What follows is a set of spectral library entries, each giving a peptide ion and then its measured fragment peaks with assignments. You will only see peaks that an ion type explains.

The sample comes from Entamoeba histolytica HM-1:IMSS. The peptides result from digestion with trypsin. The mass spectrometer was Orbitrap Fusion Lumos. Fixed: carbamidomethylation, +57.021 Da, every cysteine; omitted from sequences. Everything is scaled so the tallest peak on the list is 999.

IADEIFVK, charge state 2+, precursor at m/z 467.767
102.055 84 imm. E
120.081 441 imm. F
129.102 292 y1-H2O
130.086 176 y1-NH3
147.113 385 y1
157.133 755 a2
185.128 347 b2
187.071 58 internal-AD
228.171 45 y2-H2O
233.165 40 internal-IF-CO
243.134 61 internal-EI
245.077 198 internal-DE
246.181 229 y2
261.160 62 internal-IF
300.155 42 b3
316.114 235 internal-ADE
358.161 380 internal-DEI
390.202 36 internal-EIF
393.250 374 y3
401.203 67 a4
429.198 234 b4
505.229 181 internal-DEIF
506.333 171 y4
635.376 160 y5
750.402 656 y6
821.439 999 y7
Assignment confidence: firm, 99%

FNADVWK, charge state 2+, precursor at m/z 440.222
120.081 999 imm. F
129.102 141 y1-H2O
130.086 113 y1-NH3
147.113 182 y1
159.092 118 imm. W
186.088 31 internal-NA
234.124 28 a2
245.092 56 b2-NH3
262.119 73 b2
286.139 23 internal-ADV
286.156 20 internal-VW
301.114 35 internal-NAD
333.192 172 y2
400.183 29 internal-NADV
431.155 21 b4-NH3
432.261 53 y3
547.289 44 y4
618.325 106 y5
715.338 103 y6-NH3
732.366 129 y6
Assignment confidence: firm, 99%